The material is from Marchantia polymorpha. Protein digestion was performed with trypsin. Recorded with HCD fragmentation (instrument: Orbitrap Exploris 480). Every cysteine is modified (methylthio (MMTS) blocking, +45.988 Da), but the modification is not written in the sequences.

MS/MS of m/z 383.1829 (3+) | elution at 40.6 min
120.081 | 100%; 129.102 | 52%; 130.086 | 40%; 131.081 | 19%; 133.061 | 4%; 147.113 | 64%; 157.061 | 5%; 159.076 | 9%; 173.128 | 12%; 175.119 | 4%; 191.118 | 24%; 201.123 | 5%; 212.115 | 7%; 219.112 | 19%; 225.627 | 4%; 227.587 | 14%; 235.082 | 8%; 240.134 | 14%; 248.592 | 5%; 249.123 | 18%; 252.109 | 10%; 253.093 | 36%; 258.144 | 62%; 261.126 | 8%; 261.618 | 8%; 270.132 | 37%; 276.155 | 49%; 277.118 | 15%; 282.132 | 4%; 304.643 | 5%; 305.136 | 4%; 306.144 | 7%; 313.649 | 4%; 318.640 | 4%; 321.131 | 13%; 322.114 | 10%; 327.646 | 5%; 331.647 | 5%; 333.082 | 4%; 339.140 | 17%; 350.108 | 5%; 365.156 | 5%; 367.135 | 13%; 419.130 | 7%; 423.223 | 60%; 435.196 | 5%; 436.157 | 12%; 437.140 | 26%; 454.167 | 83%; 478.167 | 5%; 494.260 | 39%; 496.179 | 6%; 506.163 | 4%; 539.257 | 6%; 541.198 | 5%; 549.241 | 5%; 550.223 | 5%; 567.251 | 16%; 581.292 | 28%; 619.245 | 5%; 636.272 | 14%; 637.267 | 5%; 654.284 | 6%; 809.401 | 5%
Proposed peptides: {"SNHDLSAFEK": "secure, 99%"}
Modifications: none | Formula: C49H74N14O18 | Explained intensity: 84% | Cleavages seen: 7 of 9 | Protein match: glycine--tRNA ligase (AXG93_2852s1130, A0A176WKK4) | Location: 437-446 | Organism: Marchantia polymorpha | Order not shown by the fragments: S1-H3
What each peak is:
120.081 | 100% [immonium F]; 129.102 | 52% [y1-H2O]; 130.086 | 40% [y1-NH3]; 131.081 | 19% [SA-CO internal]; 133.061 | 4% [unknown]; 147.113 | 64% [y1]; 157.061 | 5% [unknown]; 159.076 | 9% [SA internal]; 173.128 | 12% [LS-CO internal]; 175.119 | 4% [unknown]; 191.118 | 24% [AF-CO internal]; 201.123 | 5% [LS internal]; 212.115 | 7% [y3++]; 219.112 | 19% [AF internal]; 225.627 | 4% [unknown]; 227.587 | 14% [b4++]; 235.082 | 8% [unknown]; 240.134 | 14% [unknown]; 248.592 | 5% [unknown]; 249.123 | 18% [FE-CO internal]; 252.109 | 10% [NH internal]; 253.093 | 36% [HD internal]; 258.144 | 62% [y2-H2O]; 261.126 | 8% [unknown]; 261.618 | 8% [unknown]; 270.132 | 37% [unknown]; 276.155 | 49% [y2]; 277.118 | 15% [FE internal]; 282.132 | 4% [unknown]; 304.643 | 5% [unknown]; 305.136 | 4% [unknown]; 306.144 | 7% [SAF internal]; 313.649 | 4% [unknown]; 318.640 | 4% [b6-H2O++]; 321.131 | 13% [b3-H2O]; 322.114 | 10% [b3-NH3]; 327.646 | 5% [b6++]; 331.647 | 5% [unknown]; 333.082 | 4% [unknown]; 339.140 | 17% [b3]; 350.108 | 5% [unknown]; 365.156 | 5% [unknown]; 367.135 | 13% [NHD internal]; 419.130 | 7% [unknown]; 423.223 | 60% [y3]; 435.196 | 5% [unknown]; 436.157 | 12% [b4-H2O]; 437.140 | 26% [b4-NH3]; 454.167 | 83% [b4]; 478.167 | 5% [unknown]; 494.260 | 39% [y4]; 496.179 | 6% [unknown]; 506.163 | 4% [unknown]; 539.257 | 6% [a5]; 541.198 | 5% [unknown]; 549.241 | 5% [b5-H2O]; 550.223 | 5% [b5-NH3]; 567.251 | 16% [b5]; 581.292 | 28% [y5]; 619.245 | 5% [unknown]; 636.272 | 14% [b6-H2O]; 637.267 | 5% [unknown]; 654.284 | 6% [b6]; 809.401 | 5% [y7]